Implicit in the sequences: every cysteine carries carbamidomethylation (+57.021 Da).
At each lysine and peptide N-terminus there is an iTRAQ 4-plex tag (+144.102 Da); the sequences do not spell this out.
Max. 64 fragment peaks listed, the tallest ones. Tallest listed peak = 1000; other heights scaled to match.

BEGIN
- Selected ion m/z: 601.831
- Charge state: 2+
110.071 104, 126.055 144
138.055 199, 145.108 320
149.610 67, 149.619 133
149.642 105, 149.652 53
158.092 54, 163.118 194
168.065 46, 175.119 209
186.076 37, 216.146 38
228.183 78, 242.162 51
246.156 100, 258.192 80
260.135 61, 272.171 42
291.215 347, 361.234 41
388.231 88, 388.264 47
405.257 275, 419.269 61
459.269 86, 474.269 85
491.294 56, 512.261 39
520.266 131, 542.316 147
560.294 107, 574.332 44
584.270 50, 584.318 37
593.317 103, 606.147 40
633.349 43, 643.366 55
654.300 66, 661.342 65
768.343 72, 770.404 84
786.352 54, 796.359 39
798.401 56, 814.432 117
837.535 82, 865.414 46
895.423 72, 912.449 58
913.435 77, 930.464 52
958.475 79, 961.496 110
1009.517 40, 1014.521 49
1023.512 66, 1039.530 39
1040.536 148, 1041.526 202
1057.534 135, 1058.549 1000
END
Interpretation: PFGNTHNK
Match probability: 0.99
Elemental formula: C48[13C]6H83N15[15N]2O14
Cleavages seen: 6 of 7
Protein: Creatine kinase M-type (Ckm, P07310)
Location: 2-9
Protein's organism: Mus musculus
Precursor neutral mass: 1201.647 Da
Marked peaks: imm(H) = 110.071, whole tag = 145.108, b1 = 242.162, y1 = 291.215, a2 = 361.234, y2-NH3 = 388.231, y2 = 405.257, y3 = 542.316, b4 = 560.294, precursor-NH3++ = 593.317, a5 = 633.349, y4 = 643.366, b5 = 661.342, a6 = 770.404, b6 = 798.401, y6 = 814.432, b7-NH3 = 895.423, b7 = 912.449, y7 = 961.496

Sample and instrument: The sample comes from Mus musculus. Sample details: material: sperm; itraq mix: Cmtm4 knockout and wild type. The enzyme used for digestion was trypsin. The experiment used Q Exactive as its mass spectrometer.